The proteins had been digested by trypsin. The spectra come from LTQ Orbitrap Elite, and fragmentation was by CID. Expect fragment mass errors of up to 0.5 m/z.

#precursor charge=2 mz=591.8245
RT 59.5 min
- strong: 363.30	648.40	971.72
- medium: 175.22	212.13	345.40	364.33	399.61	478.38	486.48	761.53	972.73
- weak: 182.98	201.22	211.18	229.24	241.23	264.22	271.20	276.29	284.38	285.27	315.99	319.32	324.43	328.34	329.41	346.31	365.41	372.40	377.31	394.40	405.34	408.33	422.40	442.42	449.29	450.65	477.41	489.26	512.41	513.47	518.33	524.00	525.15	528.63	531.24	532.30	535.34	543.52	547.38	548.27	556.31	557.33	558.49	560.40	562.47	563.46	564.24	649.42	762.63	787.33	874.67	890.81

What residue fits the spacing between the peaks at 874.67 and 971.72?
A residue mass of 97.05, that of proline (P), matches the observed gap of 97.05.

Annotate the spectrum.
y1 +R 175.22; y2 +T 276.29; y3 +S 363.30; y4 +D 478.38; y6 +GL 648.40; y7 +L 761.53; y8 +L 874.67; y9 +P 971.72; y9 2+ 486.48; b2 +PN 212.13; b4 +PL 422.40; b5 +L 535.34; y3-H2O 345.40; b4-NH3 405.34; b5-NH3 518.33; a4 394.40; y3 isotope 364.33; y6 isotope 649.42; y7 isotope 762.63; y9 isotope 972.73

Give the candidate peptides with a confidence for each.
PNPLLGLDSTR (0.99)

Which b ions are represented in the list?
b2, b4 and b5.

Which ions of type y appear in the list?
y1, y2, y3, y4, y6, y7, y8 and y9.

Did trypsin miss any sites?
No, none.

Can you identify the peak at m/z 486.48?
The m/z 486.48 peak is y9 2+, meaning the last 9 residues (PLLGLDSTR), charge 2+.